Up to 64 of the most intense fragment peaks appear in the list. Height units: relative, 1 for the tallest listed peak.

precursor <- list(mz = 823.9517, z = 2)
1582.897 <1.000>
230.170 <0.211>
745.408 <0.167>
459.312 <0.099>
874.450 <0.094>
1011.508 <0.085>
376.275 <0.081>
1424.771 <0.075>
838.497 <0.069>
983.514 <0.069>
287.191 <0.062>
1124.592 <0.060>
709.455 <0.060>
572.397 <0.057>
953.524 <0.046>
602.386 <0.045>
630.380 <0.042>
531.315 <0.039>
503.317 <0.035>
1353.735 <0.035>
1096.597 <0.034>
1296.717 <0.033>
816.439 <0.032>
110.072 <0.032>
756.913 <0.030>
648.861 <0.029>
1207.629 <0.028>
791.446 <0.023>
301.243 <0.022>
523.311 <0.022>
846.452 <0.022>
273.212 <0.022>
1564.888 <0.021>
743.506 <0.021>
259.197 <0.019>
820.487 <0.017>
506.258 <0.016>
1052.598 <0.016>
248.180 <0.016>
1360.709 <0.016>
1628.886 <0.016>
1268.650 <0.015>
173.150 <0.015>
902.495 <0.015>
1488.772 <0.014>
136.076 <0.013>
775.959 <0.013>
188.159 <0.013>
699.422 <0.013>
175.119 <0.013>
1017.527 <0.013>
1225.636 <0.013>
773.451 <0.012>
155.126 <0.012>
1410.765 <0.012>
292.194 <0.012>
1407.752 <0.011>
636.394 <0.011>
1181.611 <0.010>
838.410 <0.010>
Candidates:
1. (tmt)-GPFVDEHLM(ox)K(tmt) (99%)
Modifications: a TMT 6/10/11-plex tag on the N-terminus, oxidation on M9 and a TMT 6/10/11-plex tag on K10
Chemical formula: C69[13C]8H121N15[15N]2O20S
Error: -0.9 ppm
Explained intensity: 51%
Cleavages seen: 8 of 9
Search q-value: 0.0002
Protein match: Small ribosomal subunit protein uS19 (rpsS, P66493)
Peaks accounted for: 110.072 = immonium H; 230.170 = intact tag; 259.197 = a1; 287.191 = b1; 376.275 = y1; 459.312 = y2-CH4SO; 503.317 = a3; 506.258 = b7++; 523.311 = y2; 531.315 = b3; 572.397 = y3-CH4SO; 602.386 = a4; 630.380 = b4; 636.394 = y3; 709.455 = y4-CH4SO; 745.408 = b5; 773.451 = y4; 838.497 = y5-CH4SO; 846.452 = a6; 874.450 = b6; 902.495 = y5; 953.524 = y6-CH4SO; 983.514 = a7; 1011.508 = b7; 1017.527 = y6; 1052.598 = y7-CH4SO; 1096.597 = a8; 1124.592 = b8; 1207.629 = b9-CH4SO; 1296.717 = y9-CH4SO; 1360.709 = y9

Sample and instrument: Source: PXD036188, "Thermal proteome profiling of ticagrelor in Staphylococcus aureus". Source species: Staphylococcus aureus. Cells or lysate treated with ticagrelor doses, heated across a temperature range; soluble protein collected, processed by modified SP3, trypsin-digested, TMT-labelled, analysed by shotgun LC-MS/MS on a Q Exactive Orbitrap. Recorded for this sample: tmt mix: ticagrelor doses and temperatures (2D thermal proteome profiling). The enzyme used for digestion was trypsin. Instrument for these spectra: Q Exactive.